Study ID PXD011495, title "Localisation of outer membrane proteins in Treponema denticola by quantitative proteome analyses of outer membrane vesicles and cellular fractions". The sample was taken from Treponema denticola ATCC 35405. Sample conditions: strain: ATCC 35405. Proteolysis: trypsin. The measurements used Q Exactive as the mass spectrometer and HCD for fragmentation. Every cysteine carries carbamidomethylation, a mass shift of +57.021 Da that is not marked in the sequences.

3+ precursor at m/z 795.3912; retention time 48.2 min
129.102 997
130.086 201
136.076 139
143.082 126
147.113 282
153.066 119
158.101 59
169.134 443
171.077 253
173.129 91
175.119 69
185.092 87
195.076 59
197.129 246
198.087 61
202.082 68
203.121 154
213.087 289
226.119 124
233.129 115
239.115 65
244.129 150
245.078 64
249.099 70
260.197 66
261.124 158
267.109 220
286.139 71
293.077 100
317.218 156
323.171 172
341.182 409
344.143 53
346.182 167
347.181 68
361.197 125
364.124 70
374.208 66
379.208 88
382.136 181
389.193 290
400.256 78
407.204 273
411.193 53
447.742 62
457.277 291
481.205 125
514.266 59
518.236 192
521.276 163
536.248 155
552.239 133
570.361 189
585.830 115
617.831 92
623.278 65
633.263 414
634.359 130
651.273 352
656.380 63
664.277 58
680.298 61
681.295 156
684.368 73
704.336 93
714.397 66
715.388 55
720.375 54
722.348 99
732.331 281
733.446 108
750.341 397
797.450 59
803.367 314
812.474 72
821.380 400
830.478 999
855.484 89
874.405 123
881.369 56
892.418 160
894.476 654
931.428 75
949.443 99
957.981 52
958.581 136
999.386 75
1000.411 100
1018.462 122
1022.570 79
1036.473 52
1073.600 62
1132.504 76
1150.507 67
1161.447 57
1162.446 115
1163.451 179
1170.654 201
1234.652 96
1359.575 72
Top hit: (ac)-AGVHEDVAAGSNPDKPYLGM(ox)GLK [0.90]
Formula: C103H162N28O35S | Backbone bonds with an ion: 17 of 22 | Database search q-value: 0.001 | From protein: Major outer sheath protein (TDE_0405, F7IWF6) | Position in protein: 309-331 | Protein's organism: Treponema denticola | Neutral mass: 2383.152 Da | Residues whose order the peaks leave open: A1-G2, V3-H4, P13-D14, P16-Y17, G19-M20
Fragment assignments: 129.102 [y1-H2O]; 130.086 [y1-NH3]; 136.076 [imm(Y)]; 143.082 [a2]; 147.113 [y1]; 153.066 [b2-H2O]; 171.077 [b2]; 185.092 [internal-PD-CO]; 202.082 [internal-SN]; 213.087 [internal-PD]; 233.129 [internal-PY-CO]; 239.115 [internal-HE-CO]; 244.129 [internal-DK]; 245.078 [internal-ED]; 249.099 [internal-HE-H2O]; 260.197 [y2]; 261.124 [internal-PY]; 267.109 [internal-HE]; 286.139 [internal-DVA]; 317.218 [y3]; 341.182 [internal-PDK]; 344.143 [internal-EDV]; 364.124 [internal-HED-H2O]; 374.208 [internal-PYL]; 379.208 [a4]; 382.136 [internal-HED]; 389.193 [b4-H2O]; 400.256 [y4-CH4SO]; 407.204 [b4]; 411.193 [b8++]; 447.742 [y8++]; 457.277 [y5-CH4SO]; 481.205 [internal-VHED]; 518.236 [b5-H2O]; 521.276 [y5]; 536.248 [b5]; 570.361 [y6-CH4SO]; 585.830 [y11-CH4SO++]; 617.831 [y11++]; 623.278 [a6]; 633.263 [b6-H2O]; 634.359 [y6]; 651.273 [b6]; 722.348 [a7]; 732.331 [b7-H2O]; 750.341 [b7]; 803.367 [b8-H2O]; 821.380 [b8]; 830.478 [y8-CH4SO]; 874.405 [b9-H2O]; 892.418 [b9]; 894.476 [y8]; 931.428 [b10-H2O]; 949.443 [b10]; 1018.462 [b11-H2O]; 1022.570 [y9]; 1036.473 [b11]; 1073.600 [y10-CH4SO]; 1132.504 [b12-H2O]; 1150.507 [b12]; 1170.654 [y11-CH4SO]; 1234.652 [y11]